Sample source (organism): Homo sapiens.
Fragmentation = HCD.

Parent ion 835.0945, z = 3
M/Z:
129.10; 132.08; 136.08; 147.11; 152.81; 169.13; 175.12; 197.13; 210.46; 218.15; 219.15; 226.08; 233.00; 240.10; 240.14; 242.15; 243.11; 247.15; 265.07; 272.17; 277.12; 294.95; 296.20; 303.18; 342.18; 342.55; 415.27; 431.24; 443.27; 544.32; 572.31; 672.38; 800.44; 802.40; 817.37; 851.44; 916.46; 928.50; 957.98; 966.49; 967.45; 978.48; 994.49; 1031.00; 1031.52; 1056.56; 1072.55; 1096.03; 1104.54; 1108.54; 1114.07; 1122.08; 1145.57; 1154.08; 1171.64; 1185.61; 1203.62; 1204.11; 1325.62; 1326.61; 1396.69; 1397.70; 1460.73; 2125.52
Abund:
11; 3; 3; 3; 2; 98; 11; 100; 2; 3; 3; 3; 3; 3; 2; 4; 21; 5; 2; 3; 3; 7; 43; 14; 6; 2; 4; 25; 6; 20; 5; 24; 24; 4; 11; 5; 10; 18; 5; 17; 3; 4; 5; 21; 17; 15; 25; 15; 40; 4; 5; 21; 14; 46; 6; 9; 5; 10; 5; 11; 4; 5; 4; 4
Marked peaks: b2 (197.13), a2 (169.13), y18++ (1154.08), b3 (296.20), y17++ (1104.54), y3 (431.24), y17-CH4SO++ (1072.55), y6 (800.44), y5 (672.38), y16++ (1031.00), y18-CH4SO++ (1122.08), y4 (544.32), y7 (928.50), y15++ (966.49), y17-NH3++ (1096.03), y8 (1056.56), y18-NH3++ (1145.57), y2 (303.18), y1 (175.12), b15++ (916.46), y19++ isotope (1204.11), y9 (1185.61), b4 (443.27), b10 (1171.64), y19++ (1203.62), y13++ (851.44), b5 (572.31), y11-CH4SO isotope (1397.70), y15-NH3++ (957.98), internal VF (247.15), y11-CH4SO (1396.69), a4 (415.27), b7 (802.40), internal LQ (242.15), internal VF-CO (219.15), internal FE (277.12)
Sequences that fit:
  PVVFETEKLQM[+15.9949]EQQQQLQQR, confident, 99%
Formula: C107H175N31O36S; Error: +3.2 ppm; Backbone bonds with an ion: 16 of 19; From protein: Mitochondrial import receptor subunit TOM22 homolog (TOMM22, Q9NS69); Location: 98-117; Residues the ladder does not order: T6-E7, K8-Q10